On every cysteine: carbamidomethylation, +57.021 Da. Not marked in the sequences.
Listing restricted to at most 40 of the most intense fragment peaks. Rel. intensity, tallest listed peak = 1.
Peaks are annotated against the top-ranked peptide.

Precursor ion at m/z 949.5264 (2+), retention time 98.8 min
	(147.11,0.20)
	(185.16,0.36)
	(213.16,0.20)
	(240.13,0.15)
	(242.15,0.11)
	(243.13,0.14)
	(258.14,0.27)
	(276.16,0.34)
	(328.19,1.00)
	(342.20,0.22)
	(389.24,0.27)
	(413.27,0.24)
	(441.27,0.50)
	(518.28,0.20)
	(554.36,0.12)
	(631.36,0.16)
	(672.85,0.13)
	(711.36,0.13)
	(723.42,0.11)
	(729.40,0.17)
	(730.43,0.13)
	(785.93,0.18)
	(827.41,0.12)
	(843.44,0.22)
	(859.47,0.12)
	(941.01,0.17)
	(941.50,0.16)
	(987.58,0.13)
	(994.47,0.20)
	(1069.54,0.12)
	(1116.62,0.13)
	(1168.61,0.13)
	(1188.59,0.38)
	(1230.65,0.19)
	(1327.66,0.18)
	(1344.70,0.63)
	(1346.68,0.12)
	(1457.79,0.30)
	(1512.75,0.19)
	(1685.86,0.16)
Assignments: 147.11 -> y1 +K; 276.16 -> y2 +E; 389.24 -> y3 +I; 518.28 -> y4 +E; 631.36 -> y5 +L; 730.43 -> y6 +V; 859.47 -> y7 +E; 987.58 -> y8 +K; 1116.62 -> y9 +E; 1230.65 -> y10 +N; 1344.70 -> y11 +N; 672.85 -> y11++; 1457.79 -> y12 +I; 729.40 -> y12++; 785.93 -> y13++ +L; 1685.86 -> y14 +D; 843.44 -> y14++; 213.16 -> b2 +VI; 328.19 -> b3 +D; 441.27 -> b4 +L; 554.36 -> b5 +I; 1168.61 -> b10; 258.14 -> y2-H2O; 1327.66 -> y11-NH3; 185.16 -> a2; 413.27 -> a4; 941.01 -> parent-NH3++; 243.13 -> int LE; 342.20 -> int IDL
Peptide candidates:
1. VIDLINNEKEVLEIEK - secure
PTMs: none
Formula: C84H144N20O29
Theoretical neutral mass: 1897.0408 Da
Precursor mass error: -1.3 ppm
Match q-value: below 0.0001
Organism: Bacillus atrophaeus
Precursor neutral mass: 1897.038 Da
Stretches of unproven order: V1-I2

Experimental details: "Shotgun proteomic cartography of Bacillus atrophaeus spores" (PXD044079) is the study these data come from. Source organism: Bacillus atrophaeus ATCC 9372. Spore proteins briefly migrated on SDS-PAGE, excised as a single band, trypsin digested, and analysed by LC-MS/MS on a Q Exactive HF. Conditions of this sample: strain: ATCC 9372; material: spores; extract: SDS-PAGE single band, trypsin digest. Proteolysis was carried out with trypsin. The data come from Q Exactive HF.